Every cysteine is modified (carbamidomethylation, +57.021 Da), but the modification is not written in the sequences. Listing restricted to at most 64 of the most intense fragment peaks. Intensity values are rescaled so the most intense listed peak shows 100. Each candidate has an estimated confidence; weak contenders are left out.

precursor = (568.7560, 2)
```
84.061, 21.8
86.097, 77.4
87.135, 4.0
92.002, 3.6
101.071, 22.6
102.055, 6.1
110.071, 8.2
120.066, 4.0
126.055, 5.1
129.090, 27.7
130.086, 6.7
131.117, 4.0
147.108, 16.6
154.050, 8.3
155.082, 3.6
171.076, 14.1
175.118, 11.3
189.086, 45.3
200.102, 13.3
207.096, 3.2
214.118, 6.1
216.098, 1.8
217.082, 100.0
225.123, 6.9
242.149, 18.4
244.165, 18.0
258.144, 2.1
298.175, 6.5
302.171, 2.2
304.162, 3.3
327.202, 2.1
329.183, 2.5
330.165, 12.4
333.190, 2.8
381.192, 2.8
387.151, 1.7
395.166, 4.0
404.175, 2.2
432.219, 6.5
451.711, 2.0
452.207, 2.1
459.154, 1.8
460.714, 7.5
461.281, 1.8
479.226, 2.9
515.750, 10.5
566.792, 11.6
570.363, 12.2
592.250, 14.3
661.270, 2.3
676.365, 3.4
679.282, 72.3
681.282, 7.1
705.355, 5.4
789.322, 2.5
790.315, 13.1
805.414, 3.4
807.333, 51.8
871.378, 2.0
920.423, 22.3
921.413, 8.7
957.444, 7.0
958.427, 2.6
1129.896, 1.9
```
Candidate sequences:
1. SEIQSCQER (firm, 99%)
Modifications: only the fixed ones | Molecular formula: C43H73N15O19S | Precursor error: +4.1 ppm | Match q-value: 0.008 | Measured neutral mass: 1135.497 Da | Termini: one end was not made by the enzyme
Ions assigned: 175.118 y1 | 304.162 y2 | 432.219 y3 | 592.250 y4 | 679.282 y5 | 807.333 y6 | 404.175 y6^2+ | 920.423 y7 | 460.714 y7^2+ | 217.082 b2 | 330.165 b3 | 661.270 y5-H2O | 789.322 y6-H2O | 790.315 y6-NH3 | 395.166 y6-H2O^2+ | 451.711 y7-H2O^2+ | 452.207 y7-NH3^2+ | 189.086 a2 | 302.171 a3 | 216.098 int. QS | 242.149 int. IQ | 329.183 int. IQS | 86.097 Imm-L/I | 101.071 Imm-Q | 102.055 Imm-E

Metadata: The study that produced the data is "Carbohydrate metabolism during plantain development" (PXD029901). Taxonomy: Musa AAB Group. Recorded for this sample: material: fruit pulp; extract: phenol extraction, ammonium acetate precipitation, tryptic digest. enzyme=trypsin. The instrument was Q Exactive.